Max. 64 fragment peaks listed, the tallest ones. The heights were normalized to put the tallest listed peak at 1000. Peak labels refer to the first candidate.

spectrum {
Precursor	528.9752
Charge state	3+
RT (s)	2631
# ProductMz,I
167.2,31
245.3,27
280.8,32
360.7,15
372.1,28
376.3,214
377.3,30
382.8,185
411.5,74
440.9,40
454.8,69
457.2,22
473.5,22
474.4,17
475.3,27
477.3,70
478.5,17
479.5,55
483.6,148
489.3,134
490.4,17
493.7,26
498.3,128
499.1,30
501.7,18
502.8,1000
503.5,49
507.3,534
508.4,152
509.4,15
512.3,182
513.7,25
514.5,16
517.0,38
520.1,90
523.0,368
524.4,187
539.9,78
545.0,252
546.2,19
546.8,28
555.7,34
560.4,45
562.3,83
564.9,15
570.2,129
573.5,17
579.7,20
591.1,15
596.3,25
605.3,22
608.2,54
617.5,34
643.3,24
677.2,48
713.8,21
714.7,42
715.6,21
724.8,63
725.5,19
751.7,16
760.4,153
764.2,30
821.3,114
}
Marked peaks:
376.3: y1 +K[+229.1629]
475.3: y2 +V
562.3: y3 +S
457.2: b2 +[+229.1629]-NI
570.2: b3 +I
454.8: b6(2+) +H[+57.0215]GS
512.3: b7(2+) +D
605.3: b9(2+) +SV
382.8: y5(2+) or b4(2+)
821.3: y6 or b5
523.0: prec-H2O(3+)
377.3: y1 iso1
Peptide call: [+229.1629]-NIIH[+57.0215]GSDSVK[+229.1629]
Probability: 65%
Measured neutral mass: 1583.904 Da

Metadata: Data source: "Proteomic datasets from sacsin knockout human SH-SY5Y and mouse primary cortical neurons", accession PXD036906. organism=Mus musculus. The protease here was trypsin. Peptide fragmentation: CID. Low-resolution MS/MS; allow 0.5 m/z on fragment masses.